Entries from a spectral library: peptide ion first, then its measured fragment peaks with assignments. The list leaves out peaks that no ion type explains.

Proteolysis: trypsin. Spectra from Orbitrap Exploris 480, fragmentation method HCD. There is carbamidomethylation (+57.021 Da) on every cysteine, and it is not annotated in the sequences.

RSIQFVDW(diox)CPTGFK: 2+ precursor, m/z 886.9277
BEGIN PEAKS
moz=171.11 | relInt=16 | label=internal PT-CO
moz=173.13 | relInt=7 | label=internal SI-CO
moz=181.10 | relInt=11 | label=internal PT-H2O
moz=187.11 | relInt=18 | label=internal VD-CO
moz=199.11 | relInt=11 | label=internal PT
moz=201.12 | relInt=7 | label=internal SI
moz=215.10 | relInt=5 | label=internal VD
moz=227.11 | relInt=5 | label=b(2)-NH3
moz=238.12 | relInt=14 | label=internal PTG-H2O
moz=244.14 | relInt=5 | label=b(2)
moz=256.13 | relInt=14 | label=internal PTG
moz=276.17 | relInt=6 | label=y(2)-H2O
moz=294.18 | relInt=42 | label=y(2)
moz=329.23 | relInt=7 | label=a(3)
moz=334.10 | relInt=12 | label=internal DW(diox)
moz=351.20 | relInt=58 | label=y(3)
moz=357.22 | relInt=10 | label=b(3)
moz=375.20 | relInt=17 | label=internal QFV
moz=403.20 | relInt=9 | label=internal PTGF
moz=452.25 | relInt=31 | label=y(4)
moz=457.29 | relInt=6 | label=a(4)
moz=468.25 | relInt=7 | label=b(4)-NH3
moz=485.28 | relInt=31 | label=b(4)
moz=494.13 | relInt=8 | label=internal DW(diox)C
moz=531.29 | relInt=9 | label=y(5)-H2O
moz=532.76 | relInt=7 | label=b(8)++
moz=549.30 | relInt=66 | label=y(5)
moz=604.36 | relInt=16 | label=a(5)
moz=615.32 | relInt=5 | label=b(5)-NH3
moz=632.35 | relInt=30 | label=b(5)
moz=703.43 | relInt=25 | label=a(6)
moz=709.33 | relInt=13 | label=y(6)
moz=714.39 | relInt=8 | label=b(6)-NH3
moz=731.42 | relInt=62 | label=b(6)
moz=829.42 | relInt=13 | label=b(7)-NH3
moz=846.45 | relInt=100 | label=b(7)
moz=877.92 | relInt=16 | label=p-H2O++
moz=878.42 | relInt=34 | label=p-NH3++
moz=910.38 | relInt=16 | label=y(7)-NH3
moz=927.40 | relInt=25 | label=y(7)
moz=1036.52 | relInt=16 | label=a(8)
moz=1042.43 | relInt=16 | label=y(8)
moz=1047.49 | relInt=7 | label=b(8)-NH3
moz=1064.52 | relInt=51 | label=b(8)
moz=1141.49 | relInt=8 | label=y(9)
moz=1196.55 | relInt=65 | label=a(9)
moz=1207.52 | relInt=10 | label=b(9)-NH3
moz=1224.55 | relInt=84 | label=b(9)
moz=1288.57 | relInt=8 | label=y(10)
moz=1394.65 | relInt=32 | label=a(11)
moz=1404.65 | relInt=8 | label=b(11)-H2O
moz=1405.62 | relInt=6 | label=b(11)-NH3
moz=1422.65 | relInt=20 | label=b(11)
moz=1451.67 | relInt=13 | label=a(12)
moz=1462.64 | relInt=6 | label=b(12)-NH3
moz=1479.67 | relInt=48 | label=b(12)
moz=1598.74 | relInt=29 | label=y(13)-H2O
moz=1626.74 | relInt=19 | label=b(13)
END PEAKS
Confidence: high